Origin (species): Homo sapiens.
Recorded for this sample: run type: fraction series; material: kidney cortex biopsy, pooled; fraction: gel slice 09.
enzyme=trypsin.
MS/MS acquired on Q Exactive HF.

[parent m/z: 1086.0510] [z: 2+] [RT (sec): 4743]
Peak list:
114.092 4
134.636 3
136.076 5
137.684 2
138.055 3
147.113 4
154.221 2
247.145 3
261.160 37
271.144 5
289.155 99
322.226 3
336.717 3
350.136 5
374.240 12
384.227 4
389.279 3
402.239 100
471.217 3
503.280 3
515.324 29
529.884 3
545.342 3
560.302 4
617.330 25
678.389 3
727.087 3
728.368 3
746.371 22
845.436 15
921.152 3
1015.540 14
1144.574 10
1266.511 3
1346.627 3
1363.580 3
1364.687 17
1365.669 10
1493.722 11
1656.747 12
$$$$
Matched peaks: 114.092 = a1+, 136.076 = imm. Y, 147.113 = y1+, 261.160 = a2+, 271.144 = b2-H2O+, 289.155 = b2+, 350.136 = YEG internal, 374.240 = y3+, 384.227 = b3-H2O+, 402.239 = b3+, 503.280 = y4+, 515.324 = b4+, 560.302 = y5+, 617.330 = y6+, 678.389 = b5+, 728.368 = y7-H2O+, 746.371 = y7+, 845.436 = y8+, 1015.540 = y10+, 1144.574 = y11+, 1364.687 = y13+, 1493.722 = y14+, 1656.747 = y15+
Shortlist: {"(+42.01)-VFLIYEGYEGLVEGGENIK": 0.85}
Molecular formula: C101H151N21O32 | Theoretical neutral mass: 2170.0834 Da | Mass error: +1.9 ppm | Share of listed intensity explained: 89% | Taxon: Homo sapiens | Neutral mass: 2170.087 Da | Order not shown by the fragments: V1-F2, G7-Y8, G10-L11, N17-I18